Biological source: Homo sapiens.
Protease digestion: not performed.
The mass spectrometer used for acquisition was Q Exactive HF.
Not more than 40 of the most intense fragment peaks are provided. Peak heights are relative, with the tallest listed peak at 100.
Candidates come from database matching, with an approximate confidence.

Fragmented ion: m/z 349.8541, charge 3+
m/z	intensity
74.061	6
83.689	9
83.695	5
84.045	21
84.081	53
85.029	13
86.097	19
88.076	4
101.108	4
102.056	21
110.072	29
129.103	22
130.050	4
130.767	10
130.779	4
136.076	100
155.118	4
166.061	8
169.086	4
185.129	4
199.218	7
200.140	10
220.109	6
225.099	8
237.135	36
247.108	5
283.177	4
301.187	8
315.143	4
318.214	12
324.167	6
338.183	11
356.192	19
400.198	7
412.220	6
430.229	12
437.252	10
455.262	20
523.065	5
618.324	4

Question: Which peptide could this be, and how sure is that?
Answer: KATEYVHSL
Confidence: 99%

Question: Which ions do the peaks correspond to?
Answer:
74.061,Imm-T
84.045,Imm-E-H2O
84.081,Imm-K-NH3
86.097,Imm-L/I
101.108,a1
102.056,Imm-E
110.072,Imm-H
136.076,Imm-Y
200.140,b2
225.099,int(HS)
237.135,int(VH)
283.177,b3-H2O
301.187,b3
324.167,int(VHS)
338.183,y3-H2O
356.192,y3
400.198,int(YVH)
412.220,b4-H2O
430.229,b4
437.252,y4-H2O
455.262,y4
618.324,y5